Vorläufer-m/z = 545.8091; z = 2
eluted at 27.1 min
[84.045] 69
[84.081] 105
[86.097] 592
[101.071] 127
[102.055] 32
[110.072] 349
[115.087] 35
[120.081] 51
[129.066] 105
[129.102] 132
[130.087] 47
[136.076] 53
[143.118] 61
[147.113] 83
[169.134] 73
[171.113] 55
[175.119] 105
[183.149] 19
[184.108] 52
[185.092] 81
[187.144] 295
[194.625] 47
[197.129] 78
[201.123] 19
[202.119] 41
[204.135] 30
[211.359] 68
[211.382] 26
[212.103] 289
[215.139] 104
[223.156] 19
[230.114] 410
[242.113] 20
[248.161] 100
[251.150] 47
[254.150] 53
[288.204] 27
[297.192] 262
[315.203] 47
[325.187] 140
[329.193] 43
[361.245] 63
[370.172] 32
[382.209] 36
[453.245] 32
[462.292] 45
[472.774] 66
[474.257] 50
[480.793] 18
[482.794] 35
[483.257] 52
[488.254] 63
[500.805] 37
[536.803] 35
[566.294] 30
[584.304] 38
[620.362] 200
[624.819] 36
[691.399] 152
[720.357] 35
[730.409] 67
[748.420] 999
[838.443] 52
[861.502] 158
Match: GATLGAGTTLTK
Chance of being right: 99%
Modifications: none; Elemental formula: C46H83N13O17; Explained intensity: 69%; Source protein: Bifunctional protein GlmU (glmU, Q0KF07)
Ion assignments:
- 748.420: y8
- 86.097: immonium L/I
- 230.114: b3
- 187.144: int(TL-CO)
- 212.103: b3-H2O
- 620.362: y6
- 861.502: y9
- 691.399: y7
- 325.187: b4-H2O
- 129.102: y1-H2O
- 101.071: a2
- 129.066: b2
- 84.081: immonium K-NH3
- 215.139: int(TL)
- 248.161: y2
- 147.113: y1
- 197.129: int(TL-H2O)
- 730.409: y8-H2O
- 472.774: y10-H2O^2
- 361.245: y3
- 143.118: int(LG-CO)
- 171.113: int(LG)
- 130.087: y1-NH3
- 462.292: y4
- 202.119: a3
- 382.209: b5-H2O
- 536.803: p-H2O^2
- 453.245: b6-H2O

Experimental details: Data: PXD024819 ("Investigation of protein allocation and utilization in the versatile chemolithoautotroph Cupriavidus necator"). Taxonomy: Cupriavidus necator H16. Experimental condition: strain: H16 (DSM 428); genome: GCA_000009285.2; material: whole cells; setting: chemostat steady state; medium: minimal medium, ammonium limitation (fructose carbon source); dilution rate: 0.20 per hour. Proteins were subjected to digestion with trypsin. Instrument = Q Exactive HF; fragmentation = HCD.